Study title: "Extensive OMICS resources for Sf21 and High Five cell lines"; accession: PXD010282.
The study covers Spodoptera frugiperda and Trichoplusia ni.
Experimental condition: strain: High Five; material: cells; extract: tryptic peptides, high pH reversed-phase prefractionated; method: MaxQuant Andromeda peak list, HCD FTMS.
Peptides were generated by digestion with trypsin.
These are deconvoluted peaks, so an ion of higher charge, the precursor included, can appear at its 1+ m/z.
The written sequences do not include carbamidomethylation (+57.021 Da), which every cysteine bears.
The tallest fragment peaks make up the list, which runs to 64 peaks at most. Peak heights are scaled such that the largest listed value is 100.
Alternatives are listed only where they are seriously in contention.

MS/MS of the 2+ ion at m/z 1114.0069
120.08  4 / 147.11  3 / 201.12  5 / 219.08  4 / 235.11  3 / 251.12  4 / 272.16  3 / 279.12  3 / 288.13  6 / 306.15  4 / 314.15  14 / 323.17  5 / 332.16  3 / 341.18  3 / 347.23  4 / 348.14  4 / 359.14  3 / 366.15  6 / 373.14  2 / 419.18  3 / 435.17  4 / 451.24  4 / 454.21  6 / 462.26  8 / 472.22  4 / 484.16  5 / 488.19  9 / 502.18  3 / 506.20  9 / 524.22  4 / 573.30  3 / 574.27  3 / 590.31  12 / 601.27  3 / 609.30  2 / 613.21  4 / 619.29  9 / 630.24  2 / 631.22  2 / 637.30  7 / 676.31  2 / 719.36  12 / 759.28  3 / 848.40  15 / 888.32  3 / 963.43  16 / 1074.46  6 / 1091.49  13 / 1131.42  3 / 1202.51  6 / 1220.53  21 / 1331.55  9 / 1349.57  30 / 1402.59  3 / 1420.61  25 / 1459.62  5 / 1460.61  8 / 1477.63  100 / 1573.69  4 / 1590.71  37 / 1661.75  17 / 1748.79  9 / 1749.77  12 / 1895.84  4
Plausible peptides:
1. LSMFSALGAEEQDEEQDTVK 99%
Chemical formula: C93H147N23O38S; Monoisotopic mass: 2225.9998 Da; Precursor mass error: -0.3 ppm; Share of listed intensity explained: 82%; Bonds covered: 17 of 19; Precursor neutral mass: 2225.999 Da; Stretches of unproven order: L1-S2, T18-V19
Explained peaks: imm F 120.08, y1 147.11, b2 201.12, SM internal 219.08, FS internal 235.11, MF-CO internal 251.12, SAL internal 272.16, MF internal 279.12, FSA-H2O internal 288.13, FSA internal 306.15, b3-H2O 314.15, b3 332.16, y3 347.23, SMF-H2O internal 348.14, SMF internal 366.15, EQD internal 373.14, y4 462.26, EEQD internal 502.18, y5 590.31, a6 609.30, b6-H2O 619.29, b6 637.30, y6 719.36, y7 848.40, y8 963.43, y9-NH3 1074.46, y9 1091.49, y10-H2O 1202.51, y10 1220.53, y11-H2O 1331.55, y11 1349.57, y12-H2O 1402.59, y12 1420.61, y13-H2O 1459.62, y13-NH3 1460.61, y13 1477.63, y14-NH3 1573.69, y14 1590.71, y15 1661.75, y16 1748.79, y17 1895.84